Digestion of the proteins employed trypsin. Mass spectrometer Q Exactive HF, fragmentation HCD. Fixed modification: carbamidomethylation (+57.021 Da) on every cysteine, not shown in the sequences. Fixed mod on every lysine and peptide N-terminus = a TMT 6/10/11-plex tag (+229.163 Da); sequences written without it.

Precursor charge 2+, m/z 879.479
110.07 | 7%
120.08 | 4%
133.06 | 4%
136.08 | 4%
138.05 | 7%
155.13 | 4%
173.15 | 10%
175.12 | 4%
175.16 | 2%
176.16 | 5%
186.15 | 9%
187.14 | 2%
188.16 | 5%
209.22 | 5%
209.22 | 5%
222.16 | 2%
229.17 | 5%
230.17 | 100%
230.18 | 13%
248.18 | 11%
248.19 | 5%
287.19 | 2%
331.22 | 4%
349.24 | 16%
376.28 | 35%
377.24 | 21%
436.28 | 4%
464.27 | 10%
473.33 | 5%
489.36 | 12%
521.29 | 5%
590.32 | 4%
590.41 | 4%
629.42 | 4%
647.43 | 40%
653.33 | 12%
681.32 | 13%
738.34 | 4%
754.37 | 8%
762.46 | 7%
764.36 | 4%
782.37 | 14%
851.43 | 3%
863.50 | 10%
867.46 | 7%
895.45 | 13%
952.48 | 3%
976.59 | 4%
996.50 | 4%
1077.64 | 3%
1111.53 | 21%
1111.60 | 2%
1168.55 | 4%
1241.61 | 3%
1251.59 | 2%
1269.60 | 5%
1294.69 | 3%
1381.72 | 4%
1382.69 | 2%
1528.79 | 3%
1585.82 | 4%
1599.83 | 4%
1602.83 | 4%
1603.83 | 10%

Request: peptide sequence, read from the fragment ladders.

From precursor m/z 879.479 and charge 2+, the neutral mass comes to 1756.943 Da.

y series, C-terminal end first, starting from the mass of water plus a proton (19.018):
y1 376.28: +357.26 = K(+229.16)
y2 489.36: +113.08 = L/I
y3 590.41: +101.05 = T
y4 647.43: +57.02 = G
y5 762.46: +115.03 = D
y6 863.50: +101.04 = T
y7 976.59: +113.09 = L/I
y8 1077.64: +101.05 = T
y10 1294.69: +217.05 = a gap that could be C(+57.02) + G
y11 1381.72: +87.03 = S
Going from the last y ion to the whole peptide (MH+): 376.23 = F with the terminal +229.16

The b series is read from the N-terminus and starts from a proton (1.007):
b1 377.24: +376.23 = F with the terminal +229.16
b2 464.27: +87.03 = S
b3 521.29: +57.02 = G
b4 681.32: +160.03 = C(+57.02)
b5 782.37: +101.05 = T
b6 895.45: +113.08 = L/I
b7 996.50: +101.05 = T
b8 1111.53: +115.03 = D
b9 1168.55: +57.02 = G
b10 1269.60: +101.05 = T
b11 1382.69: +113.09 = L/I
From the final b ion to the whole peptide (MH+ minus water): 357.25 = K(+229.16)

Answer: the peptide is FSGCTLTDGTLK, with calculated mass 1756.944 Da. The steps do not tell L from I, so the letters chosen there are not shown by the ladders.

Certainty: 99%
Explained peaks:
m/z 376.28: y1
m/z 489.36: y2
m/z 590.41: y3
m/z 647.43: y4
m/z 762.46: y5
m/z 863.50: y6
m/z 976.59: y7
m/z 1077.64: y8
m/z 1294.69: y10
m/z 1381.72: y11
m/z 377.24: b1
m/z 464.27: b2
m/z 521.29: b3
m/z 681.32: b4
m/z 782.37: b5
m/z 895.45: b6
m/z 996.50: b7
m/z 1111.53: b8
m/z 1168.55: b9
m/z 1269.60: b10
m/z 1382.69: b11
m/z 629.42: y4-H2O
m/z 764.36: b5-H2O
m/z 1251.59: b10-H2O
m/z 349.24: a1
m/z 436.28: a2
m/z 653.33: a4
m/z 754.37: a5
m/z 867.46: a6
m/z 1241.61: a10
m/z 120.08: immonium F
m/z 230.17: cleaved tag